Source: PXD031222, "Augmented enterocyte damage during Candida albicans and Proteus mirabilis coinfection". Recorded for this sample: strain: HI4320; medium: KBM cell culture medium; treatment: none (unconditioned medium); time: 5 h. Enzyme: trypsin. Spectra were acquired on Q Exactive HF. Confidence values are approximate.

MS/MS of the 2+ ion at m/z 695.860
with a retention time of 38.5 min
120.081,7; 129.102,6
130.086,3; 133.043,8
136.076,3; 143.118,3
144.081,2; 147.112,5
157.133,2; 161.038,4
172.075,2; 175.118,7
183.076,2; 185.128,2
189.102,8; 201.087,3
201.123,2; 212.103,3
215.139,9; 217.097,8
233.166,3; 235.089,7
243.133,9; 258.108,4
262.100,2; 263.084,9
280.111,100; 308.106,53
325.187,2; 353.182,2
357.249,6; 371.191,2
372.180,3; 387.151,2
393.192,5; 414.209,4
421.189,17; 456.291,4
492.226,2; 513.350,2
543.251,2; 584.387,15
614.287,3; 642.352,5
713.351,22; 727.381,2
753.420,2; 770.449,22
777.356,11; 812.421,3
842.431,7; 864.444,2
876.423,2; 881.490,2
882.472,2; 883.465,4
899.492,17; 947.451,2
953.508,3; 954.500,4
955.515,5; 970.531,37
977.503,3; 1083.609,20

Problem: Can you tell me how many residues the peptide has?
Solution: A total of 12 residues.

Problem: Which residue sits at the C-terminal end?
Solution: Lysine, i.e. K.

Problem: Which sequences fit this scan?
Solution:
#1 C[Carbamidomethyl]FIAEGEARPLK (0.99)

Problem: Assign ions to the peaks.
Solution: 147.112: y1, 357.249: y3, 513.350: y4, 584.387: y5, 770.449: y7, 899.492: y8, 970.531: y9, 1083.609: y10, 308.106: b2, 421.189: b3, 492.226: b4, 129.102: y1-18, 130.086: y1-17, 753.420: y7-17, 882.472: y8-17, 953.508: y9-17, 133.043: a1, 280.111: a2, 393.192: a3, 157.133: int IA-28, 183.076: int AE-18, 185.128: int IA, 201.087: int AE, 258.108: int AEG, 371.191: int IAEG, 387.151: int AEGE, 414.209: int GEAR, 120.081: immonium F

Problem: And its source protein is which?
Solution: RNA chaperone ProQ (proQ, B4ETI7, Proteus mirabilis), residues 24 to 35.

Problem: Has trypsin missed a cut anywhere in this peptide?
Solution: No missed cleavages.

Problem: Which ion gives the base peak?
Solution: Ion: a2. m/z: 280.111. Corresponds to the first 2 residues (CF), charge 1+, minus CO.

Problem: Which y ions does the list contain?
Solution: y1, y3, y4, y5, y7, y8, y9 and y10.